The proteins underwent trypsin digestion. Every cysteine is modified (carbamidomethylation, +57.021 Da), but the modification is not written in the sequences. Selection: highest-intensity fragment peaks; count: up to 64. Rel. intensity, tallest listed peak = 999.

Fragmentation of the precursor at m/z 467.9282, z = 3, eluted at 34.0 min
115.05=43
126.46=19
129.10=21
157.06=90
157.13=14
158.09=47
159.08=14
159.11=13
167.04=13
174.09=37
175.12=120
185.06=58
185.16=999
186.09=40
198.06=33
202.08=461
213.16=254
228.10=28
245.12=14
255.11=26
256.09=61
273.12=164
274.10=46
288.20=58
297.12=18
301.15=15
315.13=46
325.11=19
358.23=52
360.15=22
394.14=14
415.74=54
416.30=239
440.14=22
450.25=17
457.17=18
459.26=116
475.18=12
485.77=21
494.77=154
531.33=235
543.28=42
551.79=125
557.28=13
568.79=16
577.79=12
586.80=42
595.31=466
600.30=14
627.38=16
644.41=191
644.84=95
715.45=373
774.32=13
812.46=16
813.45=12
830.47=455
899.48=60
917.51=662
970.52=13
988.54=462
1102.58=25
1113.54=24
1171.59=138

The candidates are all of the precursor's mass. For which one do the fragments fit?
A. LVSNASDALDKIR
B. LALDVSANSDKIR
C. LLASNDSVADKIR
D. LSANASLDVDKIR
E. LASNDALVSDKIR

Answer A: LVSNASDALDKIR. Matched b and y ions: 18 for A, 5 for B, 5 for C, 5 for D and 5 for E.

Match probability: 99%
Fragment annotation:
mz,ion
175.12,y1 +R
288.20,y2 +I
416.30,y3 +K
531.33,y4 +D
644.41,y5 +L
715.45,y6 +A
358.23,y6++
830.47,y7 +D
415.74,y7++
917.51,y8 +S
459.26,y8++
988.54,y9 +A
494.77,y9++
1102.58,y10 +N
551.79,y10++
595.31,y11++ +S
644.84,y12++ +V
213.16,b2 +LV
158.09,y1-NH3
627.38,y5-NH3
812.46,y7-H2O
813.45,y7-NH3
450.25,y8-H2O++
485.77,y9-H2O++
543.28,y10-NH3++
586.80,y11-NH3++
185.16,a2
159.08,internal-AS
174.09,internal-SN-CO
186.09,internal-NA
202.08,internal-SN
255.11,internal-SNA-H2O
256.09,internal-ASD-H2O
273.12,internal-SNA
274.10,internal-ASD
301.15,internal-VSN
360.15,internal-SNAS